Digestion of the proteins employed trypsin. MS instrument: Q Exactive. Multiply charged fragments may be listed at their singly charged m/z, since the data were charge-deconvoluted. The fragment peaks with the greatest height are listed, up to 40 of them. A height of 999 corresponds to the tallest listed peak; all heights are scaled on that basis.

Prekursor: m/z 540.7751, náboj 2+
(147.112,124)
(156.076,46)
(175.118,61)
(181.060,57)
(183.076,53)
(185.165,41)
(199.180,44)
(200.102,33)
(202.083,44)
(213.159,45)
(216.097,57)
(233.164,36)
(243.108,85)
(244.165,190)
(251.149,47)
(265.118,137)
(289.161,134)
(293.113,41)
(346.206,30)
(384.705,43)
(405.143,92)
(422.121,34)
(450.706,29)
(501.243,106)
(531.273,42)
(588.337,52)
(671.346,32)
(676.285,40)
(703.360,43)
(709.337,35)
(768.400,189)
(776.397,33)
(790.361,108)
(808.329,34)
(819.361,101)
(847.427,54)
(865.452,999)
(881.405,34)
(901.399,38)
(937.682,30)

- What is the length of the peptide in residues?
  A total of 10 residues.

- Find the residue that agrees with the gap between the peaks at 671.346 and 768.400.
  The difference is 97.054, which corresponds to proline (P), residue mass 97.053.

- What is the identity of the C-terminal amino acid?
  R, arginine.

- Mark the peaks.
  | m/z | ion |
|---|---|
| 175.118 | y1 +R |
| 289.161 | y2 +N |
| 501.243 | y4 +PD |
| 671.346 | y6 +AV |
| 768.400 | y7 +P |
| 384.705 | y7++ |
| 865.452 | y8 +P |
| 216.097 | b2 +SQ |

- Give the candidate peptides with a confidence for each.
  SQPPAVPDNR
Assignment confidence: almost certain, 99%

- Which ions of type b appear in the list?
  b2.

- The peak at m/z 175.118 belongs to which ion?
  The ion y1 accounts for m/z 175.118: the last residue (R), charge 1+.

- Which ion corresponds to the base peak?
  m/z 865.452 is due to y8, that is, the last 8 residues (PPAVPDNR), charge 1+.